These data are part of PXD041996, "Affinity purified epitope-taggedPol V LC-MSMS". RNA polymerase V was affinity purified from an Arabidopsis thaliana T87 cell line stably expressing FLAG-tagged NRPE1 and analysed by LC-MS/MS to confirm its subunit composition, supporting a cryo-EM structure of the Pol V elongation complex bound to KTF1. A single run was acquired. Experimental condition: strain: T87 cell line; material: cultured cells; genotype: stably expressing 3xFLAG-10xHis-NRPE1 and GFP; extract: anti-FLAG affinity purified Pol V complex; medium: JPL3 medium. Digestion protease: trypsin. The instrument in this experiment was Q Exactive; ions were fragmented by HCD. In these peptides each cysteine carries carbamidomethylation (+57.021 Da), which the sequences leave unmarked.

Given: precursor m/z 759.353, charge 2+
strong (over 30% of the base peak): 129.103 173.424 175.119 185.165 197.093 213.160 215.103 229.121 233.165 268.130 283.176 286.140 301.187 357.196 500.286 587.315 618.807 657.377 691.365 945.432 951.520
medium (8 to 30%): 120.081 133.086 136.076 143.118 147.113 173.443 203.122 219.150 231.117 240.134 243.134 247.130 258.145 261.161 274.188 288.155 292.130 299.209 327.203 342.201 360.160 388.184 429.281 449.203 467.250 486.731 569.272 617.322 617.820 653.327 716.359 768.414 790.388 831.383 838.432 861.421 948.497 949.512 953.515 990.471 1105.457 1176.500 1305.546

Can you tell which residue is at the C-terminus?
R = arginine.

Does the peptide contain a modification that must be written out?
No, none.

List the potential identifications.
{"VLEACNDESPEVR": "confident, 99%"}

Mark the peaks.
175.119 (y1 +R) | 274.188 (y2 +V) | 500.286 (y4 +PE) | 587.315 (y5 +S) | 716.359 (y6 +E) | 831.383 (y7 +D) | 945.432 (y8 +N) | 1105.457 (y9 +C) | 1176.500 (y10 +A) | 1305.546 (y11 +E) | 213.160 (b2 +VL) | 342.201 (b3 +E) | 185.165 (a2)

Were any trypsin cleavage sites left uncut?
None.

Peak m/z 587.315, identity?
It is y5 at m/z 587.315: the last 5 residues (SPEVR), charge 1+.